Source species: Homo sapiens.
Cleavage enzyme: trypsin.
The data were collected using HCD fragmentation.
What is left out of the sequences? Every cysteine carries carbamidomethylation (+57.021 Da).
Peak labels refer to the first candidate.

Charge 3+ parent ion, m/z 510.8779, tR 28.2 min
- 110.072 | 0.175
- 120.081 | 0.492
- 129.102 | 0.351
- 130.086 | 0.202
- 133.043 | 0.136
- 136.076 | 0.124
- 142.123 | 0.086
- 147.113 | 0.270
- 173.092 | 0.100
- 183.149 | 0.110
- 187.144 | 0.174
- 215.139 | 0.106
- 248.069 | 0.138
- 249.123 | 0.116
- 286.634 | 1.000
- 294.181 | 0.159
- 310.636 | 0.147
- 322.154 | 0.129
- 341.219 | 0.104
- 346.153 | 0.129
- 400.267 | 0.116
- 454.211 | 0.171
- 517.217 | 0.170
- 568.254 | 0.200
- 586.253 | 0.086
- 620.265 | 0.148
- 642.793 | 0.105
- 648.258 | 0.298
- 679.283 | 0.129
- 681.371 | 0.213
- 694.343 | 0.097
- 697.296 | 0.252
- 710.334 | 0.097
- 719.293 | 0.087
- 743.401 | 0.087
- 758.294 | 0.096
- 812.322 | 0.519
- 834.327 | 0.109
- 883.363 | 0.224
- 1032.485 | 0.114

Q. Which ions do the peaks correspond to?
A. y1 +K (147.113); y2 +F (294.181); y3 +C (454.211); y4 +N (568.254); y5 +E (697.296); y6 +D (812.322); y7 +A (883.363); b4 (517.217); b5 +M (648.258); b6 +A (719.293); b7 +D (834.327); y1-18 (129.102); y1-17 (130.086); y5-18 (679.283); a2 (173.092); a5 (620.265); Imm-F (120.081); Imm-C(cam) (133.043)

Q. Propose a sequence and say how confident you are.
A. AERCMADENCFK, probability 0.99

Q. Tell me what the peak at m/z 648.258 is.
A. The peak at m/z 648.258 is assigned to b5, which represents the first 5 residues (AERCM), charge 1+.

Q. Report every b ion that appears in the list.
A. b4, b5, b6 and b7.

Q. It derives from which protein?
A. Paired amphipathic helix protein Sin3b (SIN3B, O75182), residues 943 to 954.

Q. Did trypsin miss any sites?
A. Cleavage was missed after R3, for a total of 1.